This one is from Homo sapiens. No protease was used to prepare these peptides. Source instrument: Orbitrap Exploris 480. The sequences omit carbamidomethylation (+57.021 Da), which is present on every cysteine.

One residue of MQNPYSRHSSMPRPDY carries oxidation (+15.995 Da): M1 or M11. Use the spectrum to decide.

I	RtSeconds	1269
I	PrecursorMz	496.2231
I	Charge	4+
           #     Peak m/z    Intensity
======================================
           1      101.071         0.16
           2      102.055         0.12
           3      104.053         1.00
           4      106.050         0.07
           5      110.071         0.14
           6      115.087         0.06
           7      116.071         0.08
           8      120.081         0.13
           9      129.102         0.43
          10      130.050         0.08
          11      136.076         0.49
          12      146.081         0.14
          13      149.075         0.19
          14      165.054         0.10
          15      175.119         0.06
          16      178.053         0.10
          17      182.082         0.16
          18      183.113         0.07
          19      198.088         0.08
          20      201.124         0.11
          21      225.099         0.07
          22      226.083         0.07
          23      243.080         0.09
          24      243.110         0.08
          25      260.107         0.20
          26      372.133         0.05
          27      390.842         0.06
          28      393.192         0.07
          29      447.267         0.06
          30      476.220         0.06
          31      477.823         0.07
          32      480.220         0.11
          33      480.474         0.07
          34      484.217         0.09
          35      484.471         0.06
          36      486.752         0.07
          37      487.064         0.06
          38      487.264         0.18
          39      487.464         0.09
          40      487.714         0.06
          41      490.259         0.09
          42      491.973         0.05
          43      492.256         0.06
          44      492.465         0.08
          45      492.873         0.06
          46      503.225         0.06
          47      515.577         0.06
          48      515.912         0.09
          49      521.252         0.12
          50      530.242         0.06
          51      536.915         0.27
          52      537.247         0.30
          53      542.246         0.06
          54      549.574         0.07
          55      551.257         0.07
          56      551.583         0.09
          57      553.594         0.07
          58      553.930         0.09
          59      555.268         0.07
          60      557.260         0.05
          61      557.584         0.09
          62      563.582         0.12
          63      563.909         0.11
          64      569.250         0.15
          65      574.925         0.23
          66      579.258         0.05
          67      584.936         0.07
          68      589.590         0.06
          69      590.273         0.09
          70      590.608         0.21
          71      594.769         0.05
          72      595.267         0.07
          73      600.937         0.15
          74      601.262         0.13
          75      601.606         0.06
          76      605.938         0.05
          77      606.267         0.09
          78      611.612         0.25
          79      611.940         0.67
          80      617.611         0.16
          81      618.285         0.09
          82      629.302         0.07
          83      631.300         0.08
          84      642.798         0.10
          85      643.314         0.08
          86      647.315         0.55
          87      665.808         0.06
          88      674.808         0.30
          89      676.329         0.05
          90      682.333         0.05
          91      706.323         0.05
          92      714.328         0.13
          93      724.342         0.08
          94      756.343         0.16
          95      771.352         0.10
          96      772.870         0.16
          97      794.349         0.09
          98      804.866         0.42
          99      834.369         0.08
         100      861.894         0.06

Putting the modification on M11 matches y13(3+) at 536.915, y11(2+) at 674.808 and y13(2+) at 804.866; putting it on M1 does not. With the modification at M11, the peptide reads MQNPYSRHSSM[Oxidation]PRPDY.

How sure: 0.99
Interpreted peaks:
y1	182.08
y5	647.32
y6	794.35
y10(2+)	631.30
y11(2+)	674.81
y12(2+)	756.34
y13(2+)	804.87
y13(3+)	536.92
y14(2+)	861.89
y14(3+)	574.93
y15(3+)	617.61
b2	260.11
b9(2+)	551.26
b10(2+)	594.77
b13(3+)	530.24
b15(3+)	600.94
y5-H2O	629.30
y11-H2O(2+)	665.81
y12-CH4SO(2+)	724.34
y13-CH4SO(2+)	772.87
b2-NH3	243.08
b9-H2O(2+)	542.25
b14-H2O(2+)	834.37
precursor-CH4SO(4+)	480.22
precursor-NH3(4+)	491.97
internal QNPY	503.23
immonium Q	101.07
immonium M	104.05
immonium H	110.07
immonium Y	136.08
precursor-CH4SO(4+) 13C	480.47
y13(3+) 13C	537.25
b10(2+) 13C	595.27